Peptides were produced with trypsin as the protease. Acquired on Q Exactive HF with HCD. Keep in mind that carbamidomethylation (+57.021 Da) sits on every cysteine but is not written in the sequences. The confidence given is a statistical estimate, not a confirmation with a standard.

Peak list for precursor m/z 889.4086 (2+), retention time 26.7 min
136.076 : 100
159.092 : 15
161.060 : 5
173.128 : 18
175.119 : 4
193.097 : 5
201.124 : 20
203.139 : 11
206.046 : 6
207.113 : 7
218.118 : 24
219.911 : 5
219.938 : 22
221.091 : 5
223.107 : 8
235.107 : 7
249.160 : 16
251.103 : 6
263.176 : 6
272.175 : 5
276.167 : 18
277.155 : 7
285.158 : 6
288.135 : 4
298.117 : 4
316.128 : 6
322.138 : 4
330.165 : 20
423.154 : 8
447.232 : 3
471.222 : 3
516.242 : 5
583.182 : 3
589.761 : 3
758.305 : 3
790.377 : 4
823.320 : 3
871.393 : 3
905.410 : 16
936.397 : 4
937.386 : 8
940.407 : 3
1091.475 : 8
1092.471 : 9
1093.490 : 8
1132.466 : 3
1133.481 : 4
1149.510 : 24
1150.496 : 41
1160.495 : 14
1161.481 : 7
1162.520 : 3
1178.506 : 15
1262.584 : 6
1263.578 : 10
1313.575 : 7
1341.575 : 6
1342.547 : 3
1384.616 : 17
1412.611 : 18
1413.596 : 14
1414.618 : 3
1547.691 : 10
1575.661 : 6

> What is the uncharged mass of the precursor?
Evaluating 2 × (m/z − 1.00728) gives 1776.803 Da.

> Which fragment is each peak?
y2 +LA: 203.139
b2 +GY: 221.091
b7: 790.377
b8 +D: 905.410
b10 +GE: 1091.475
b11 +S: 1178.506
b11++: 589.761
b12 +Y: 1341.575
b13 +A: 1412.611
b14 +Y: 1575.661
b11-NH3: 1161.481
a2: 193.097
a12: 1313.575
a13: 1384.616
int(SYA): 322.138
immonium Y: 136.076
b10 isotope: 1092.471

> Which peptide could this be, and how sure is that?
GYLQRGDDGESYAYLA 99%